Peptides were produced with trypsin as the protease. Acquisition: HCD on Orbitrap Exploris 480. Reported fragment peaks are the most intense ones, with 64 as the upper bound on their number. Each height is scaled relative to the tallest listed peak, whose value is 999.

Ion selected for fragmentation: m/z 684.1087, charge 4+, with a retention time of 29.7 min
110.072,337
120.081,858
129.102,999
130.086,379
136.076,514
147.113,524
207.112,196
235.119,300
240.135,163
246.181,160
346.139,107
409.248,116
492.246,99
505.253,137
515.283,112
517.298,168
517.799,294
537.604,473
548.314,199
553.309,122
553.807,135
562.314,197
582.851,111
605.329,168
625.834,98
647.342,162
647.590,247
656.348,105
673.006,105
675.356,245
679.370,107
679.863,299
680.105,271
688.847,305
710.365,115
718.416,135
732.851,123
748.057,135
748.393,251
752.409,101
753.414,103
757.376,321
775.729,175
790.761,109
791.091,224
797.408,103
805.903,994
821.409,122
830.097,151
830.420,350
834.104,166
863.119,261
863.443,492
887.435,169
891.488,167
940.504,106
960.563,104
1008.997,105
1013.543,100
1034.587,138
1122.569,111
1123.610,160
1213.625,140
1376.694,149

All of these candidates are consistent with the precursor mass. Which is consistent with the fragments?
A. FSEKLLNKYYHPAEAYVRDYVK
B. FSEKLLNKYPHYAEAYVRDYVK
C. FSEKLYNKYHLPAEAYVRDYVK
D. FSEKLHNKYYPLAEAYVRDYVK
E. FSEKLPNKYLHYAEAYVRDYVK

B, that is, FSEKLLNKYPHYAEAYVRDYVK. Matched b and y fragment ions: 20 for A, 23 for B, 13 for C, 13 for D and 18 for E.

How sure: 0.99
Fragment annotation: 110.072 = imm(H), 120.081 = imm(F), 129.102 = y1-18, 130.086 = y1-17, 136.076 = imm(Y), 147.113 = y1, 207.112 = a2, 235.119 = internal-PH, 246.181 = y2, 346.139 = b3-18, 409.248 = y3, 492.246 = b4, 505.253 = y12^3+, 537.604 = y13^3+, 553.309 = b9-18^2+, 553.807 = b9-18^2+ M+1, 562.314 = b9^2+, 605.329 = b5, 647.342 = y21^4+, 647.590 = y21^4+ M+1, 679.370 = b11^2+, 688.847 = y11^2+, 710.365 = y17^3+, 718.416 = b6, 748.057 = y18^3+, 748.393 = y18^3+ M+1, 757.376 = y12^2+, 775.729 = b19^3+, 790.761 = y19^3+, 791.091 = y19^3+ M+1, 805.903 = y13^2+, 887.435 = y14^2+, 960.563 = b8, 1013.543 = y8, 1123.610 = b9, 1213.625 = y10, 1376.694 = y11